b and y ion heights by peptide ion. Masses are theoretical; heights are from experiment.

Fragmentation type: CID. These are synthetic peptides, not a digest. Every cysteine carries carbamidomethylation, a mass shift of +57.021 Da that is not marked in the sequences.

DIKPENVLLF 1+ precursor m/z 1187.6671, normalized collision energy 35
454.266 (2) [b4] 583.309 (10) [b5] 605.366 (2) [y5] 697.352 (4) [b6] 734.408 (2) [y6]
796.420 (36) [b7] 831.461 (52) [y7] 909.504 (35) [b8] 959.556 (29) [y8] 1022.588 (100) [b9]
1072.640 (76) [y9]

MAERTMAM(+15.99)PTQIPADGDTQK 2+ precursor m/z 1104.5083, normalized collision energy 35
376.219 (4) [y3] 548.267 (15) [y5] 663.294 (3) [y6] 720.317 (1) [b6] 791.354 (4) [b7]
831.384 (32) [y8] 938.389 (16) [b8] 944.468 (5) [y9] 1031.456 (2) [b19++] 1072.527 (100) [y10]
1264.548 (5) [b11] 1270.627 (10) [y12] 1377.632 (32) [b12] 1417.663 (2) [y13] 1545.722 (2) [b14]
1660.749 (18) [b15] 1832.798 (6) [b17]

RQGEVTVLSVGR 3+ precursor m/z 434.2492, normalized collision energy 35
143.087 (4) [b2++] 171.598 (5) [b3++] 175.119 (1) [y1] 209.624 (1) [y4++] 232.140 (20) [y2]
266.166 (21) [y5++] 315.700 (13) [y6++] 331.209 (32) [y3] 336.177 (16) [b6++] 366.224 (6) [y7++]
385.711 (88) [b7++] 415.758 (5) [y8++] 418.241 (100) [y4] 442.253 (57) [b8++] 471.231 (5) [b4]
480.280 (1) [y9++] 485.769 (35) [b9++] 531.325 (84) [y5] 535.304 (8) [b10++] 563.814 (3) [b11++]
570.299 (10) [b5] 630.393 (7) [y6] 671.347 (17) [b6] 731.441 (1) [y7] 770.416 (26) [b7]

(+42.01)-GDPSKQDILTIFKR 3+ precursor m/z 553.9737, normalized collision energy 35
175.119 (6) [y1] 215.066 (5) [b2] 282.187 (8) [y4++] 303.214 (6) [y2] 312.119 (6) [b3]
328.156 (3) [b6++] 332.711 (18) [y5++] 385.669 (5) [b7++] 389.253 (23) [y6++] 399.151 (3) [b4]
442.211 (14) [b8++] 445.795 (30) [y7++] 450.282 (55) [y3] 498.753 (14) [b9++] 503.308 (8) [y8++]
527.246 (11) [b5] 549.277 (3) [b10++] 563.366 (41) [y4] 567.338 (2) [y9++] 605.819 (3) [b11++]
631.385 (9) [y10++] 655.305 (3) [b6] 664.414 (100) [y5] 674.901 (11) [y11++] 679.354 (5) [b12++]
723.427 (30) [y12++] 743.401 (2) [b13++] 770.332 (70) [b7] 777.498 (29) [y6] 883.416 (33) [b8]
890.582 (3) [y7] 996.500 (6) [b9] 1005.609 (2) [y8] 1097.547 (2) [b10]

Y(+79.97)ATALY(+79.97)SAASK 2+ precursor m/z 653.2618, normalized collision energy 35
234.145 (5) [y2] 305.182 (4) [y3] 315.074 (20) [b2] 376.219 (6) [y4] 410.186 (5) [y7++]
416.122 (50) [b3] 445.705 (3) [y8++] 463.251 (28) [y5] 487.159 (56) [b4] 496.228 (25) [y9++]
531.747 (4) [y10++] 600.243 (53) [b5] 706.281 (100) [y6] 819.365 (89) [y7] 843.273 (16) [b6]
890.402 (81) [y8] 930.305 (6) [b7] 991.450 (38) [y9] 1001.342 (6) [b8] 1062.487 (1) [y10]
1072.379 (10) [b9] 1159.411 (11) [b10]

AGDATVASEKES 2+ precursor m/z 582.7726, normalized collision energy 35
235.092 (6) [y2] 244.093 (5) [b3] 315.130 (6) [b4] 363.187 (13) [y3] 416.178 (12) [b5]
425.711 (5) [y8++] 461.230 (2) [y9++] 465.730 (5) [b10++] 492.230 (12) [y4] 515.246 (20) [b6]
518.743 (5) [y10++] 530.251 (100) [b11++] 547.254 (7) [y11++] 650.299 (59) [y6] 673.315 (7) [b8]
749.368 (24) [y7] 802.358 (11) [b9] 850.415 (15) [y8] 921.452 (4) [y9] 930.453 (25) [b10]
1059.495 (8) [b11]

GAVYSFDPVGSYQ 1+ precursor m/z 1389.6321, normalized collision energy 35
478.230 (1) [b5] 625.298 (2) [b6] 650.314 (93) [y6] 740.325 (9) [b7] 765.341 (28) [y7]
837.378 (3) [b8] 912.410 (7) [y8] 936.446 (66) [b9] 993.468 (27) [b10] 999.442 (19) [y9]
1080.500 (66) [b11] 1162.505 (38) [y10] 1243.563 (100) [b12] 1261.573 (14) [y11] 1332.611 (1) [y12]

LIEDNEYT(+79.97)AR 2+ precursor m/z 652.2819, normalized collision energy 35
227.175 (35) [b2] 246.156 (14) [y2] 356.218 (13) [b3] 417.163 (50) [y6++] 427.170 (30) [y3]
471.245 (18) [b4] 474.677 (1) [y7++] 539.198 (34) [y8++] 585.288 (9) [b5] 590.233 (50) [y4]
595.740 (25) [y9++] 714.330 (19) [b6] 719.276 (14) [y5] 833.319 (34) [y6] 877.394 (11) [b7]
948.346 (45) [y7] 1058.408 (2) [b8] 1077.388 (100) [y8] 1129.445 (3) [b9] 1190.473 (1) [y9]

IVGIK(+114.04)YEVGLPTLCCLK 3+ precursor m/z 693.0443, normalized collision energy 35
213.160 (4) [b2] 270.181 (4) [b3] 383.265 (6) [b4] 420.228 (2) [y3] 446.225 (100) [y7++]
502.767 (6) [y8++] 508.792 (3) [b8++] 531.278 (4) [y9++] 537.303 (8) [b9++] 580.258 (25) [y4]
593.845 (62) [b10++] 625.403 (8) [b5] 642.372 (4) [b11++] 726.865 (5) [y12++] 749.437 (4) [b13++]
788.466 (3) [b6] 794.390 (7) [y6] 829.453 (2) [b14++] 847.934 (15) [y13++] 891.443 (89) [y7]
904.476 (3) [y14++] 917.509 (5) [b7] 932.987 (88) [y15++] 966.010 (3) [b16++] 982.521 (3) [y16++]
1004.527 (1) [y8] 1016.578 (4) [b8] 1061.548 (5) [y9] 1073.599 (9) [b9] 1186.683 (23) [b10]

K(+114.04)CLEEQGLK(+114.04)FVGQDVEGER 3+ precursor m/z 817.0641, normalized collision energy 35
304.162 (1) [y2] 361.183 (9) [y3] 403.176 (5) [b2] 490.226 (11) [y4] 494.738 (2) [y9++]
516.260 (8) [b3] 536.758 (2) [b8++] 568.273 (2) [y10++] 589.294 (13) [y5] 645.302 (9) [b4]
657.827 (21) [b9++] 689.341 (14) [y11++] 704.321 (18) [y6] 731.361 (20) [b10++] 745.884 (6) [y12++]
774.345 (18) [b5] 780.896 (35) [b11++] 832.380 (12) [y7] 873.436 (5) [b13++] 889.401 (100) [y8]
902.404 (17) [b6] 930.949 (7) [b14++] 959.425 (7) [b7] 967.466 (7) [y16++] 980.483 (8) [b15++]
988.469 (38) [y9] 1024.008 (21) [y17++] 1045.005 (4) [b16++] 1072.509 (26) [b8] 1073.515 (11) [b17++]
1104.024 (3) [y18++] 1135.538 (35) [y10] 1138.037 (6) [b18++] 1314.647 (4) [b9] 1377.676 (3) [y11]

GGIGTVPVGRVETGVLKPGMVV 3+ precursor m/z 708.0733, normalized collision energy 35
485.272 (7) [b6] 502.269 (4) [y5] 561.817 (3) [b12++] 612.341 (3) [b13++] 614.852 (4) [y12++]
630.364 (9) [y6] 640.852 (4) [b14++] 681.393 (11) [b8] 690.386 (19) [b15++] 692.903 (5) [y13++]
721.413 (2) [y14++] 738.414 (5) [b9] 743.448 (8) [y7] 746.928 (5) [b16++] 810.975 (9) [b17++]
819.474 (100) [y16++] 842.517 (3) [y8] 859.502 (1) [b18++] 869.008 (16) [y17++] 894.516 (1) [b10]
899.538 (3) [y9] 919.532 (3) [y18++] 948.043 (11) [y19++] 953.533 (15) [b20++] 1000.586 (2) [y10]
1003.067 (6) [b21++]

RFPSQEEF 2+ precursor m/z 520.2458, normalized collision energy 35
166.086 (32) [y1] 295.129 (9) [y2] 304.177 (23) [b2] 373.185 (25) [b6++] 401.230 (3) [b3]
424.171 (16) [y3] 437.706 (91) [b7++] 488.262 (9) [b4] 552.230 (2) [y4] 616.320 (21) [b5]
639.262 (3) [y5] 736.315 (22) [y6] 745.363 (34) [b6] 874.405 (100) [b7]

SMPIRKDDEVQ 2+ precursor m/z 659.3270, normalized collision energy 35
219.080 (2) [b2] 246.145 (4) [y2] 316.133 (1) [b3] 357.210 (2) [b6++] 367.172 (1) [y6++]
375.187 (2) [y3] 414.723 (1) [b7++] 429.217 (1) [b4] 472.237 (3) [b8++] 490.214 (2) [y4]
501.764 (2) [y8++] 536.758 (4) [b9++] 550.291 (100) [y9++] 585.318 (7) [b5] 586.292 (20) [b10++]
615.811 (8) [y10++] 713.413 (3) [b6] 733.336 (3) [y6] 828.440 (10) [b7] 889.437 (3) [y7]
943.467 (22) [b8] 1002.521 (3) [y8] 1072.509 (12) [b9] 1099.574 (20) [y9] 1171.578 (25) [b10]

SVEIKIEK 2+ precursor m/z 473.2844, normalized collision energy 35
147.113 (7) [y1] 187.108 (25) [b2] 276.155 (3) [y2] 315.713 (7) [y5++] 316.150 (18) [b3]
380.234 (23) [y6++] 389.239 (10) [y3] 429.234 (7) [b4] 429.768 (16) [y7++] 517.334 (17) [y4]
557.329 (2) [b5] 630.419 (49) [y5] 670.413 (5) [b6] 759.461 (100) [y6] 799.456 (15) [b7]